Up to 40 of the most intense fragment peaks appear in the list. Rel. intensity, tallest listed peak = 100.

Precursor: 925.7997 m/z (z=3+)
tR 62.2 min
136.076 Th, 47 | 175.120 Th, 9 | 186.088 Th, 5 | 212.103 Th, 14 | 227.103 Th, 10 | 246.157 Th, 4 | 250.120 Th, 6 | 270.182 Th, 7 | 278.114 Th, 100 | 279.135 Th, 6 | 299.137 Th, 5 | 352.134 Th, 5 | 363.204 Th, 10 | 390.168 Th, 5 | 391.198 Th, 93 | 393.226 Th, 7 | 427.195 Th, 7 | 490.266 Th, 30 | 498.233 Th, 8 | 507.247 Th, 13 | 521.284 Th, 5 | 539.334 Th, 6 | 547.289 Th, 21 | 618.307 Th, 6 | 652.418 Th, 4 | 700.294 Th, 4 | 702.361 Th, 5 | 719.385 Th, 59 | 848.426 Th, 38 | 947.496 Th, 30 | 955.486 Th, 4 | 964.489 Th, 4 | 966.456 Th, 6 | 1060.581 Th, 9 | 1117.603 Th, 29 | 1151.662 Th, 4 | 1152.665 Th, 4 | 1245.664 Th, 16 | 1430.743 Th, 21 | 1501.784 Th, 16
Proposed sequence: (carb)-AYLVGVSDPNSQAGQQGLVEPTQFAR (very strong)
PTMs: carbamylation on the N-terminus
Elemental formula: C120H187N35O41
Precursor error: +5.4 ppm
Matched intensity: 85%
Bonds covered: 16 of 25
Source protein: Talin-1 (TLN1, Q9Y490)
Position in protein: 1444-1469
Species: Homo sapiens
Order not fixed by the main ion series: A1-Y2, V6-D8, P9-Q12, G14-Q15, V19-E20, P21-T22
Identified fragments: {"136.076": "imm Y", "175.120": "y1", "186.088": "GQ internal", "212.103": "PN internal", "227.103": "EP internal", "246.157": "y2", "250.120": "a2", "270.182": "LVG internal", "278.114": "b2", "299.137": "PNS internal", "363.204": "a3", "391.198": "b3", "393.226": "y3", "427.195": "PNSQ internal", "490.266": "b4", "498.233": "PNSQA internal", "521.284": "y4", "547.289": "b5", "702.361": "y6-17", "719.385": "y6", "947.496": "y8", "955.486": "y18-18(2+)", "964.489": "y18(2+)", "1060.581": "y9", "1117.603": "y10", "1245.664": "y11", "1430.743": "y13", "1501.784": "y14"}

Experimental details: Sample source (organism): Homo sapiens. Conditions of this sample: clinical group: histologically normal; time: adult; material: monocytes; extract: basic reversed-phase peptide fractionation; method: basic reversed-phase fractionation, LTQ Orbitrap Elite; fraction: 27. Fragmentation: HCD.